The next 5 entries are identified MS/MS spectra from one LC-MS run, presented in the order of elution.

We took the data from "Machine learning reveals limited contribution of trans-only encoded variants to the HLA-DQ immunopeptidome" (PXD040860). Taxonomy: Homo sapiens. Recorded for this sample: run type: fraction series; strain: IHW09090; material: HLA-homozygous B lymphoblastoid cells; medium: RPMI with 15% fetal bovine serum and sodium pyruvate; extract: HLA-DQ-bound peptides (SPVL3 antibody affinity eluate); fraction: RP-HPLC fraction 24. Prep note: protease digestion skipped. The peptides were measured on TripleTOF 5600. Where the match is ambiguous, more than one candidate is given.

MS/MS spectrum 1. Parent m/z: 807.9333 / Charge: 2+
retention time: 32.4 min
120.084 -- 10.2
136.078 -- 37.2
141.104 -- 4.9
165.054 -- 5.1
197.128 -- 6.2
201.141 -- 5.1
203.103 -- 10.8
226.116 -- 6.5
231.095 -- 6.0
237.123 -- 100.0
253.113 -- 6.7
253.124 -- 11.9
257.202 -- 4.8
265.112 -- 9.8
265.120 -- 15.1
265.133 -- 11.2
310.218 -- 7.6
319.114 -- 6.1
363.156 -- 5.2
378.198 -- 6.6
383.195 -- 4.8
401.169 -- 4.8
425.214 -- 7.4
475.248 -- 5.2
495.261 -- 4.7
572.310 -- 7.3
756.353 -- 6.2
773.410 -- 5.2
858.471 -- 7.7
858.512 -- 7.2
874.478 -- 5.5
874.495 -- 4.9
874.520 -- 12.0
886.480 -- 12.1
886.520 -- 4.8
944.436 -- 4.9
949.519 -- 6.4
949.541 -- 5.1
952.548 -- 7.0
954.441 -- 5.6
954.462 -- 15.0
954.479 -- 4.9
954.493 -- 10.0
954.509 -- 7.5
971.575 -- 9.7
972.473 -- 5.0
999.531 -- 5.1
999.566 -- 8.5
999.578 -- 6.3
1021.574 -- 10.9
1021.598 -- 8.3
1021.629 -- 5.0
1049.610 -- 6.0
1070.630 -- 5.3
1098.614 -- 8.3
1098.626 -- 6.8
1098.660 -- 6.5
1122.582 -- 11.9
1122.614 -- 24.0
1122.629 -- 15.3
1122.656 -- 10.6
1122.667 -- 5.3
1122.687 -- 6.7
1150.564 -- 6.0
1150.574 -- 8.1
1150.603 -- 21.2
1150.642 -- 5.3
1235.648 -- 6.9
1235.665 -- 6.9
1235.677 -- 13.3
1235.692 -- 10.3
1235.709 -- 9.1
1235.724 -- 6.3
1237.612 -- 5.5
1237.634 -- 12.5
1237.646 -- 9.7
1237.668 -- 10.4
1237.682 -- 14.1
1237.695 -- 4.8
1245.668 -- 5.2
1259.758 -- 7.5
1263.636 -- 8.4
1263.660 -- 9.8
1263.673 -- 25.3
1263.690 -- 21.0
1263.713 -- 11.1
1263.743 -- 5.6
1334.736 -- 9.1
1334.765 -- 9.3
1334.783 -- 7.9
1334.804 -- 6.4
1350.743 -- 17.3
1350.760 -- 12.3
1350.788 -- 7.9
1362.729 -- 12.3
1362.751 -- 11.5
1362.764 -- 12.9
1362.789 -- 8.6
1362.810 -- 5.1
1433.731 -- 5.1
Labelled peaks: 874.520 (y8), 1021.574 (y9 +F), 1122.629 (y10 +T), 1237.668 (y11 +D), 1350.743 (y12 +L), 265.120 (b2 +TY), 378.198 (b3 +L), 954.462 (b8), 1150.603 (b10 +PV), 1263.673 (b11 +I), 1362.751 (b12 +V), 1245.668 (b11-H2O), 237.123 (a2), 1235.677 (a11), 136.078 (immonium Y)
Call: TYLDTFGRPVIVAY - near certain
Chemical formula: C77H115N17O21
Mass error: +4.1 ppm
Taxon: Homo sapiens
Residues the ladder does not order: T1-Y2, G7-R8, P9-V10, A13-Y14

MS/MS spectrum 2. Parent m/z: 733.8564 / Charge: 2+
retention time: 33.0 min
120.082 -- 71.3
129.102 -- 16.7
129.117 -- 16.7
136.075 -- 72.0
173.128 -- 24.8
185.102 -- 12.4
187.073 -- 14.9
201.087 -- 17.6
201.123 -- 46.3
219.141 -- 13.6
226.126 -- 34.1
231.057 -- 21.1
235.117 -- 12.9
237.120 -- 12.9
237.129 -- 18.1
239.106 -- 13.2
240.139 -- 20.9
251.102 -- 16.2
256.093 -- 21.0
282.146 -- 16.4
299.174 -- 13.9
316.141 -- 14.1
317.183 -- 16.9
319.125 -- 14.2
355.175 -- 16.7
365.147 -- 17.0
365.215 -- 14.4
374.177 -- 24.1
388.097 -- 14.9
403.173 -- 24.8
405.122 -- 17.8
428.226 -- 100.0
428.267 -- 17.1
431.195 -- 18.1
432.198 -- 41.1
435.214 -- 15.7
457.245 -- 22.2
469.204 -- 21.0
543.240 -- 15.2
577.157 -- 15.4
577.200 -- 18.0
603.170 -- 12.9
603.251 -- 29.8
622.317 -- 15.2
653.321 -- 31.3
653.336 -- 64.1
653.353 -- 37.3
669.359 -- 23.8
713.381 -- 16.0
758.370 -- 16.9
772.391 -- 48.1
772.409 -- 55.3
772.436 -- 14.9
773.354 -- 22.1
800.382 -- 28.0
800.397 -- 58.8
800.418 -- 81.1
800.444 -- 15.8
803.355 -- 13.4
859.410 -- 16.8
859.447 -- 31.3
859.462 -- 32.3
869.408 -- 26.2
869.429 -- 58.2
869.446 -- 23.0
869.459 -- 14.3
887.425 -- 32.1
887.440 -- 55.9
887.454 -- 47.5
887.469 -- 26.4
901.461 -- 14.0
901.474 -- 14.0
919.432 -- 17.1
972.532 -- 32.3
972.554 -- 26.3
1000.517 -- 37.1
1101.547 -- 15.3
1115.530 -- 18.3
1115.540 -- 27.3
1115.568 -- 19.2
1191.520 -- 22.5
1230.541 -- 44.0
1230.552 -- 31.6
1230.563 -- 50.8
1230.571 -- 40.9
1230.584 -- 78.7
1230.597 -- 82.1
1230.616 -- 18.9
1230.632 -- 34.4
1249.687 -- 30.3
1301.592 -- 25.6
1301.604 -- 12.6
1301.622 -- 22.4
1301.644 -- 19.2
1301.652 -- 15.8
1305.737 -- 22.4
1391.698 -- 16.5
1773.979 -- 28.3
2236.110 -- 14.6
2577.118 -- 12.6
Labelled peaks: 237.120 (y2 +AF), 201.087 (b2 +[Acetyl]-SA), 428.226 (b4 +AR), 653.336 (b6 +PQ), 800.397 (b7 +F), 887.440 (b8 +S), 1000.517 (b9 +I), 1115.540 (b10 +D), 1230.571 (b11 +D), 1301.604 (b12 +A), 869.429 (b8-H2O), 435.214 (b8-H2O^2), 772.409 (a7), 120.082 (immonium F)
Call: [Acetyl]-SAARPQFSIDDAF - near certain
Chemical formula: C65H95N17O22
Mass error: +9.9 ppm
Taxon: Homo sapiens
Residues the ladder does not order: S1-A2, A3-R4, P5-Q6

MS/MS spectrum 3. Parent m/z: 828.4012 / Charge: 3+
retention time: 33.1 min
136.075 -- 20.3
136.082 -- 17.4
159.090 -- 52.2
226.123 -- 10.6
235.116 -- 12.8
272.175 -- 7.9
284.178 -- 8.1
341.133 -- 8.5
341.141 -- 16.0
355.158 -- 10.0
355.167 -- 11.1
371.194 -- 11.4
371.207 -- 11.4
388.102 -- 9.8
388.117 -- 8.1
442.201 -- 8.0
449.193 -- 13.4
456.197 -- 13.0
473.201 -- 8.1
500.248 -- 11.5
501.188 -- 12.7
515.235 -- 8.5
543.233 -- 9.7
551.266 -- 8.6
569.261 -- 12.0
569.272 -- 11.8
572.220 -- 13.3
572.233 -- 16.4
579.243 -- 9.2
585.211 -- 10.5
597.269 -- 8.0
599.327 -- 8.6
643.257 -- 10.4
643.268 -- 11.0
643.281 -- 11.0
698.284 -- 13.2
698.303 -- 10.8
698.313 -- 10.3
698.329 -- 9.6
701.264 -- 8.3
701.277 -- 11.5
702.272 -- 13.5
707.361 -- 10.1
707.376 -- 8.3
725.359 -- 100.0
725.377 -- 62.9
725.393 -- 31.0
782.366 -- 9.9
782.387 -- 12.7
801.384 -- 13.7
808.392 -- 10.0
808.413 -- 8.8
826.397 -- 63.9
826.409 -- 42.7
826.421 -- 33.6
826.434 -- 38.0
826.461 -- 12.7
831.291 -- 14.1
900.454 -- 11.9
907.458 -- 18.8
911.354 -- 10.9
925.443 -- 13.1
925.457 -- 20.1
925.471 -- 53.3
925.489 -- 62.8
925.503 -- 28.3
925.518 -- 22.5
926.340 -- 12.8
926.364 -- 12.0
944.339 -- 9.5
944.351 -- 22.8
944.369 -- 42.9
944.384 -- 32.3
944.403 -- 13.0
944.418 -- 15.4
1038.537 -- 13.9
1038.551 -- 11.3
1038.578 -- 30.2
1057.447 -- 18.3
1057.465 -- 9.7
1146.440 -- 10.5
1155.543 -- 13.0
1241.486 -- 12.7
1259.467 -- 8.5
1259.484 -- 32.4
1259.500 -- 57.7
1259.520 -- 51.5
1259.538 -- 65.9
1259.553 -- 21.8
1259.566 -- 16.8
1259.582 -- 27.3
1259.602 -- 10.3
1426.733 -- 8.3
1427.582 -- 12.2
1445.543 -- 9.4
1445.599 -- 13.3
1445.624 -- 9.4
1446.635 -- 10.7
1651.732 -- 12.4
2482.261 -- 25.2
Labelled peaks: 371.207 (y3 +SHK), 500.248 (y4 +E), 725.359 (y6 +PQ), 826.409 (y7 +T), 925.471 (y8 +V), 1038.551 (y9 +L), 569.261 (b5), 698.303 (b6 +E), 944.369 (b8 +MD), 1057.447 (b9 +L), 1259.500 (b11 +SD), 1445.599 (b12 +W), 707.361 (y6-H2O), 808.392 (y7-H2O), 907.458 (y8-H2O), 926.364 (b8-H2O), 1241.486 (b11-H2O), 1427.582 (b12-H2O), 159.090 (immonium W)
Call: LPDQDEMDLSDWLVTPQESHK - very likely
Chemical formula: C107H163N27O39S
Mass error: +19.9 ppm
Taxon: Homo sapiens
Residues the ladder does not order: L1-D5, M7-D8, S10-D11, P16-Q17, S19-K21

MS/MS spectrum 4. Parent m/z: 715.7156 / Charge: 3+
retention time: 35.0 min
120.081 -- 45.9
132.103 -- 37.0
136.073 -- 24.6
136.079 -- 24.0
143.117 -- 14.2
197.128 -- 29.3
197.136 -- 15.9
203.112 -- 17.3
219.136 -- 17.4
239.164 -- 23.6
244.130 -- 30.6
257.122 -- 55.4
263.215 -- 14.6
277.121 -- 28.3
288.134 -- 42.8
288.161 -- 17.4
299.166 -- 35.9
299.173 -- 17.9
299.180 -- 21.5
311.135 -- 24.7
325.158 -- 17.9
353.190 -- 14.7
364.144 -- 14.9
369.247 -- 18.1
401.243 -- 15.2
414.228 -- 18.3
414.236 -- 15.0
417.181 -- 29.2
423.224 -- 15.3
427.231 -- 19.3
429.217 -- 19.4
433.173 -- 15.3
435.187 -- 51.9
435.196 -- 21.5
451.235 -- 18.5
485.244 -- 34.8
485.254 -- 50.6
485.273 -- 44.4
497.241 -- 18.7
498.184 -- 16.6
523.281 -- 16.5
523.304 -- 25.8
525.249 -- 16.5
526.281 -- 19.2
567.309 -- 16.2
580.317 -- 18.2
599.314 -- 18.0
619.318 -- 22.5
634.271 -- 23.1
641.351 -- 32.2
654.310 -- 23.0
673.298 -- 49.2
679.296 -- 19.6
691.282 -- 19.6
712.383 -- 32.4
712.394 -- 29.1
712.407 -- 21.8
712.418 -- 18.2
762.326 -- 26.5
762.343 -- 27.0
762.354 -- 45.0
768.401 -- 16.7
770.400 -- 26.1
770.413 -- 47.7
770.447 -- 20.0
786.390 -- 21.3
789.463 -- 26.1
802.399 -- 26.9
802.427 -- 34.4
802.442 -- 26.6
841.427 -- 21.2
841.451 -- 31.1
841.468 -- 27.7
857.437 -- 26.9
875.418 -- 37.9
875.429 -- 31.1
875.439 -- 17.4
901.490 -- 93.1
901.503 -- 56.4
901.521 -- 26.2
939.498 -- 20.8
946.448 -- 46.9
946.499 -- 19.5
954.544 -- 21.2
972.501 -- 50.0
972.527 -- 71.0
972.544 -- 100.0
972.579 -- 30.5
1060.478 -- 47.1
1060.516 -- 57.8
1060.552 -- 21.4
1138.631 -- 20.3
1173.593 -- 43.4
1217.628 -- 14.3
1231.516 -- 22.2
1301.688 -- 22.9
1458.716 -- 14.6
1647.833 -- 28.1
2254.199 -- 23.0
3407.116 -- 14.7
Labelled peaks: 132.103 (y1 +I), 802.427 (y7), 901.503 (y8 +V), 972.544 (y9 +A), 435.187 (b4), 634.271 (b6 +AQ), 762.343 (b8 +GA), 875.429 (b9 +L), 946.448 (b10 +A), 1060.516 (b11 +N), 1173.593 (b12 +I), 1458.716 (b15 +AVD), 954.544 (y9-H2O), 288.134 (b3-H2O), 417.181 (b4-H2O), 673.298 (b7-H2O), 299.173 (LAN internal), 414.236 (AVDK internal), 120.081 (immonium F)
Call: ASFEAQGALANIAVDKANLEI - near certain
Chemical formula: C94H153N25O32
Mass error: +6.3 ppm
Taxon: Homo sapiens
Residues the ladder does not order: A1-E4, A5-Q6, G7-A8, K16-E20

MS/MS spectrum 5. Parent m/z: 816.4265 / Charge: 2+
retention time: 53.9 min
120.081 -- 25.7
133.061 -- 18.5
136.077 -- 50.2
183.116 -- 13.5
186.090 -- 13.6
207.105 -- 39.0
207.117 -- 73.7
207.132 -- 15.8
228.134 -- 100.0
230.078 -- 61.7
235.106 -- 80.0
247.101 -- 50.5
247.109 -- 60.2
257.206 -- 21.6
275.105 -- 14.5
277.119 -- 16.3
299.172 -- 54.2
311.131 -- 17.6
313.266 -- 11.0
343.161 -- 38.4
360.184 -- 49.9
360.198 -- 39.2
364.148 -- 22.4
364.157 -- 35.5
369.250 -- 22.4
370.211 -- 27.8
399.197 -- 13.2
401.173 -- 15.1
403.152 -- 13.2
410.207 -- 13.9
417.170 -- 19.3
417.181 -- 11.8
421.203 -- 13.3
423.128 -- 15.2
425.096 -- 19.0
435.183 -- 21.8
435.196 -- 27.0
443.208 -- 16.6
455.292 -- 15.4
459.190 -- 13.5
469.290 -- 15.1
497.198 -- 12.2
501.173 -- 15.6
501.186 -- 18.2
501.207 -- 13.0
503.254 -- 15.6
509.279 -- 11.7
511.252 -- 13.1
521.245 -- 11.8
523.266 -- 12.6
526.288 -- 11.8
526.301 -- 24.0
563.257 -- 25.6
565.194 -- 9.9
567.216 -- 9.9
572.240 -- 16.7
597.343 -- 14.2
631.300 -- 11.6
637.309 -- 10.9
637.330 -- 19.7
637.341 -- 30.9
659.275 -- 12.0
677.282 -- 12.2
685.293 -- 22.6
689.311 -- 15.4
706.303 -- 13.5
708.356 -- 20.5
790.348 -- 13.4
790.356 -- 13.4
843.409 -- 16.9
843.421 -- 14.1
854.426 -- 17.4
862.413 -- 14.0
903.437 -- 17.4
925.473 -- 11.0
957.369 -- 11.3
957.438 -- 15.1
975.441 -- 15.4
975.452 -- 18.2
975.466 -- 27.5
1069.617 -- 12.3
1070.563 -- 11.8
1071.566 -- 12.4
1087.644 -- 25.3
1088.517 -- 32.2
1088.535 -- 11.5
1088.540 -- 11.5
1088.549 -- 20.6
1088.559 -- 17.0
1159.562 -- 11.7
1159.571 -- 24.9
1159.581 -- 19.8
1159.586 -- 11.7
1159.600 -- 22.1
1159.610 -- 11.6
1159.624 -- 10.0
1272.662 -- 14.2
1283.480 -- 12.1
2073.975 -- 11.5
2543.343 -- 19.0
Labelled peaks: 133.061 (y1 +N), 247.101 (y2 +N), 360.184 (y3 +L), 1069.617 (y11), 235.106 (b2 +SF), 364.148 (b3 +E), 435.183 (b4 +A), 563.257 (b5 +Q), 677.282 (b7 +GG), 975.452 (b10 +LAN), 1088.535 (b11 +I), 1159.571 (b12 +A), 1272.662 (b13 +I), 230.078 (y2-NH3), 343.161 (y3-NH3), 417.181 (b4-H2O), 659.275 (b7-H2O), 843.409 (b9-H2O), 957.438 (b10-H2O), 228.134 (GGL internal), 299.172 (LAN internal), 120.081 (immonium F)
Call: SFEAQGGLANIAILNN - near certain
Chemical formula: C71H114N20O24
Mass error: +4.3 ppm
Taxon: Homo sapiens
Residues the ladder does not order: S1-F2, L8-N10